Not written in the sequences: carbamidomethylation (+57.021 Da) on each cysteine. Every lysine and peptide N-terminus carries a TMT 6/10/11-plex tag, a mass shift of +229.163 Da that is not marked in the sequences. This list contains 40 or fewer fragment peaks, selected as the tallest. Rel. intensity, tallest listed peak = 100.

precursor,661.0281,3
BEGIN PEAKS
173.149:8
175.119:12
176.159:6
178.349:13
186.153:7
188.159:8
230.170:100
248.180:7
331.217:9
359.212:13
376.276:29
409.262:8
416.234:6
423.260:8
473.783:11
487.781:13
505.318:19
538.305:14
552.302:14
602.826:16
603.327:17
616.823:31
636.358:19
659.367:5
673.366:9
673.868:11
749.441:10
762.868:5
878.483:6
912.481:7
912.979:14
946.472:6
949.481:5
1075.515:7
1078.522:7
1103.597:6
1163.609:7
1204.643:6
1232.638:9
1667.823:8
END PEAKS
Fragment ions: y(1) 376.276, y(2) 505.318, y(3) 636.358, y(4) 749.441, y(5) 878.483, b(1) 359.212, b(3)++ 423.260, b(4)++ 487.781, b(5) 1103.597, b(5)++ 552.302, b(6) 1232.638, b(6)++ 616.823, b(7)++ 673.366, a(1) 331.217, a(6) 1204.643, intact tag 230.170, b(7)++ 13C 673.868
First choice: EKEEEELMEK
Posterior probability: 99%
Not ruled out: -
Modifications: only the fixed ones
Explained intensity: 60%
Backbone bonds with an ion: 8 of 9
Residues whose order the peaks leave open: K2-E3

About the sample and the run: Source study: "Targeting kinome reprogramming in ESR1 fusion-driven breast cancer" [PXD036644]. Organisms in this study: Homo sapiens and Mus musculus. Sample details: material: patient-derived xenograft tumor; clinical group: ER-positive breast cancer; fraction: 05. Enzymatic digestion was performed using trypsin. How were the spectra acquired? On LTQ Orbitrap, using HCD.